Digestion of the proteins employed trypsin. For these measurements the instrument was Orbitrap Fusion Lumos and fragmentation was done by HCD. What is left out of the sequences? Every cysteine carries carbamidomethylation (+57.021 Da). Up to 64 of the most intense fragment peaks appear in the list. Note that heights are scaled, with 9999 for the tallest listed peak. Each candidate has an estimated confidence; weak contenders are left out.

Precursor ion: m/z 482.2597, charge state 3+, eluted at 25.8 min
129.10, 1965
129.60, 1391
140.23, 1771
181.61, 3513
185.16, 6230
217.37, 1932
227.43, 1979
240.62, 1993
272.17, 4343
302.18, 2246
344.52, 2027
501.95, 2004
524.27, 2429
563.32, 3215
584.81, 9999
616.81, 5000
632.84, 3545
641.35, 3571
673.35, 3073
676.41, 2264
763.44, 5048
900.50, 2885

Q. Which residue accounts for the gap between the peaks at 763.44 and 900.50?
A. Observed 137.06, residue mass 137.06, matched to histidine (H).

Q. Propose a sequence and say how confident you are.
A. VLGQM(+15.99)HSLYKPR
Probability: 0.99

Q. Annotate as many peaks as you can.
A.
a2 185.16
y2 272.17
y8++ 524.27
y4 563.32
y10-CH4SO++ 584.81
y10++ 616.81
y11-CH4SO++ 641.35
y11++ 673.35
y5 676.41
y6 763.44
y7 900.50

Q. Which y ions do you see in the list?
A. y2, y4, y5, y6, y7, y8, y10 and y11.